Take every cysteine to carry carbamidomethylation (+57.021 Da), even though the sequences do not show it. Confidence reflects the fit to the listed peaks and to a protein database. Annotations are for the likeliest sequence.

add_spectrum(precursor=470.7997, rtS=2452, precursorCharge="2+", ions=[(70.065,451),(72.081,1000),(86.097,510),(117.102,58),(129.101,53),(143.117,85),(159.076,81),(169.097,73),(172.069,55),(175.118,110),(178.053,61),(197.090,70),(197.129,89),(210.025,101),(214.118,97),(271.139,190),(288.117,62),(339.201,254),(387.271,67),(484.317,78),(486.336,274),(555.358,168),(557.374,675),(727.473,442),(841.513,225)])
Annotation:
  72.081 imm(V)
  86.097 imm(L/I)
  172.069 int(NG)
  175.118 y1
  197.090 b2-NH3
  214.118 b2
  271.139 b3
  387.271 y3
  486.336 y4
  557.374 y5
  727.473 y7
  841.513 y8
Candidates: {"VNGLAVVLR": "99%"}
Elemental formula: C42H77N13O11; Calculated mass: 939.5866 Da; Error: -1.8 ppm; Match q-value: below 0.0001; Measured neutral mass: 939.585 Da; Stretches of unproven order: V7-L8

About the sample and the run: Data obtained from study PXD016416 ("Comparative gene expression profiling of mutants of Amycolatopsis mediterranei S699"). The sample under study is from Amycolatopsis mediterranei S699. Conditions of this sample: material: cells. The protein sample was treated with trypsin for digestion. For these measurements the instrument was Q Exactive.